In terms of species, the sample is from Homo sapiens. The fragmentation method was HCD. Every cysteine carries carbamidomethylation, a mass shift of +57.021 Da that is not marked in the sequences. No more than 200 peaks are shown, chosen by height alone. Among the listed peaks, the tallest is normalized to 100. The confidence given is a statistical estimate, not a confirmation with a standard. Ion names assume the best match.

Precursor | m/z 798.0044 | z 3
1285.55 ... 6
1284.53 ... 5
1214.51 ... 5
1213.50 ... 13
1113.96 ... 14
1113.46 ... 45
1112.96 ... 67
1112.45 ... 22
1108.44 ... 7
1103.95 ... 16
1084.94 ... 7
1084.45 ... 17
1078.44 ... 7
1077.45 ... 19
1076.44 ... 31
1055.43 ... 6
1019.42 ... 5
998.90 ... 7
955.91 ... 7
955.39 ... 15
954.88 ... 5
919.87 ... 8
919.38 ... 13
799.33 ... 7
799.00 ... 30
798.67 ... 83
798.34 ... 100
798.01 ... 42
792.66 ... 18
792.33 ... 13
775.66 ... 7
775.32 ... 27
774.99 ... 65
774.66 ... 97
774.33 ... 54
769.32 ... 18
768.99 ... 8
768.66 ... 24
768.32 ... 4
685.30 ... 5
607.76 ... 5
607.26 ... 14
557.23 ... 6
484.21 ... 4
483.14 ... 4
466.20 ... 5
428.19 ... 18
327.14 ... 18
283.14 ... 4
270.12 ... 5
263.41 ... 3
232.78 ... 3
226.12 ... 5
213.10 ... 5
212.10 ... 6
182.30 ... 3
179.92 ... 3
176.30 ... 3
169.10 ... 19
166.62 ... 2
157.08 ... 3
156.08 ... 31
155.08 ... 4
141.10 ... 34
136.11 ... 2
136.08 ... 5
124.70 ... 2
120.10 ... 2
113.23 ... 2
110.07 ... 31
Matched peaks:
m/z 156.08: y1
m/z 213.10: y2
m/z 270.12: y3
m/z 327.14: y4
m/z 428.19: y5
m/z 557.23: y6
m/z 685.30: y7
m/z 1019.42: y10
m/z 1076.44: y11
m/z 1213.50: y12
m/z 607.26: y12^2
m/z 1284.53: y13
m/z 919.38: y18^2
m/z 954.88: y19^2
m/z 1055.43: y22^2
m/z 1112.45: y24^2
m/z 169.10: b2
m/z 226.12: b3
m/z 283.14: b4
m/z 484.21: b7
m/z 1108.44: b13
m/z 1103.95: y24-17^2
m/z 466.20: b7-18
m/z 141.10: a2
m/z 792.33: p-17^3
m/z 155.08: PG internal
m/z 212.10: PGG internal
m/z 110.07: H immonium
m/z 136.08: Y immonium
m/z 157.08: y1 M+1
m/z 607.76: y12^2 M+1
m/z 792.66: p-17^3 M+1
m/z 919.87: y18^2 M+1
m/z 1077.45: y11 M+1
Proposed peptide: APGGGGSASDSTYAHGNGYQETGGGH [very strong]
Mods: none; Elemental formula: C97H138N32O40; Mass error: +6.9 ppm; Bonds covered: 16 of 25; Protein: E3 ubiquitin-protein ligase ZNRF1 (ZNRF1, Q8ND25); Observed mass: 2390.991 Da; Order not shown by the fragments: A1-P2, G5-S7, S9-Y13, N17-Y19